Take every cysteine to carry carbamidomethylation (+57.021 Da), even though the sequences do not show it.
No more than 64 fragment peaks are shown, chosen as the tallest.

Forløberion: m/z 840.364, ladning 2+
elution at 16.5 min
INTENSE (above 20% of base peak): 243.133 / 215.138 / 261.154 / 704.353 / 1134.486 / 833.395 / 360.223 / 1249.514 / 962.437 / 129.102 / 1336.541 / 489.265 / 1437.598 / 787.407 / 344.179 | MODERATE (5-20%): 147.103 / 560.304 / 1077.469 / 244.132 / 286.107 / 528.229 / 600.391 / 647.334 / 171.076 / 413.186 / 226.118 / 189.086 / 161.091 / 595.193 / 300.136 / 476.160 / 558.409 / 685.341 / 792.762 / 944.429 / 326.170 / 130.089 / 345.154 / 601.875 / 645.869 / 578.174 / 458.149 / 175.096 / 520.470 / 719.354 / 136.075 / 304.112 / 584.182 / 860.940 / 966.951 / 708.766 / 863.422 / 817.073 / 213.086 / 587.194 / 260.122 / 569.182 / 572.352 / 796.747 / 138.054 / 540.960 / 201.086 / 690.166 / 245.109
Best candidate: LETSDGDEEGSAEVNK
Chance of being right: 0.99
Chemical formula: C66H106N18O33 | Calculated monoisotopic mass: 1678.7170 Da | Share of listed intensity explained: 68% | Cleavages seen: 13 of 15 | From protein: Transient receptor potential cation channel subfamily V member 2 (Trpv2, Q9WTR1) | Residues: 12-27 | Taxon: Mus musculus | Observed mass: 1678.713 Da | Order not fixed by the main ion series: L1-E2, N15-K16
Labelled peaks:
129.102 → y1-H2O+
161.091 → internal TS-CO
171.076 → internal TS-H2O
189.086 → internal TS
201.086 → internal AE
215.138 → a2+
243.133 → b2+
244.132 → y2-NH3+
261.154 → y2+
304.112 → internal TSD
326.170 → b3-H2O+
344.179 → b3+
360.223 → y3+
489.265 → y4+
528.229 → b5-H2O+
560.304 → y5+
647.334 → y6+
704.353 → y7+
833.395 → y8+
944.429 → y9-H2O+
962.437 → y9+
1077.469 → y10+
1134.486 → y11+
1249.514 → y12+
1336.541 → y13+
1437.598 → y14+

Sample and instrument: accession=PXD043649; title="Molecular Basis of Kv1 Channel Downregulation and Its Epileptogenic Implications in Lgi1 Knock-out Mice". The origin of the sample is Mus musculus. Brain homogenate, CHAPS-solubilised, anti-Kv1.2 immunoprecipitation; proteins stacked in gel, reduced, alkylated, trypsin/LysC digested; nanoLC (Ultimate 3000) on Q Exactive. Recorded for this sample: extract: anti-Kv1.2 immunoprecipitate (CHAPS-solubilised). Protease for the digest: trypsin. The instrument was Q Exactive.